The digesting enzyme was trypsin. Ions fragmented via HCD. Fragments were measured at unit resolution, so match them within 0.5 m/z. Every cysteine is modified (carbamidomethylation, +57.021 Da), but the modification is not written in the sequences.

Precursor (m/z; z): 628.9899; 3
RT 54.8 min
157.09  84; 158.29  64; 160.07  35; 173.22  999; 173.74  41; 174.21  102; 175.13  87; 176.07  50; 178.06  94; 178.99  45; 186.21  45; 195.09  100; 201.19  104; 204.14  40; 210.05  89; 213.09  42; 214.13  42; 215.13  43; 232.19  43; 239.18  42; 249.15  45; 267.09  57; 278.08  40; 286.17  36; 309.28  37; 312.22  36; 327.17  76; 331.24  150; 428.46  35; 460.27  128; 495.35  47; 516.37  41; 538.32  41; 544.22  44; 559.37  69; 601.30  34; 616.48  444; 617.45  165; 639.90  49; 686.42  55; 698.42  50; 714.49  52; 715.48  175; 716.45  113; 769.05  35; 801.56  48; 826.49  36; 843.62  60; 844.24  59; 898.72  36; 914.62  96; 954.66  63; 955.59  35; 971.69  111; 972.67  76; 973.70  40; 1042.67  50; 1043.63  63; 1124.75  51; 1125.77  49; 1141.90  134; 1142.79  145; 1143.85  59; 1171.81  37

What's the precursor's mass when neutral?
1883.948 Da [(m/z − 1.00728) × 3].

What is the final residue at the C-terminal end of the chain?
Arginine, symbol R.

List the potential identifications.
1) SIYNEHGIQQVGVEVGR: 0.99

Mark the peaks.
y1-H2O = 157.09 | a2 = 173.22 | b2 = 201.19 | y2-NH3 = 215.13 | y2 = 232.19 | y3 = 331.24 | y4 = 460.27 | y5 = 559.37 | y6 = 616.48 | y6 M+1 = 617.45 | y12²⁺ = 639.90 | y7-NH3 = 698.42 | y7 = 715.48 | b7 = 801.56 | y8 = 843.62 | b8 = 914.62 | y9 = 971.69 | y9 M+1 = 972.67 | b9 = 1042.67 | y11 = 1141.90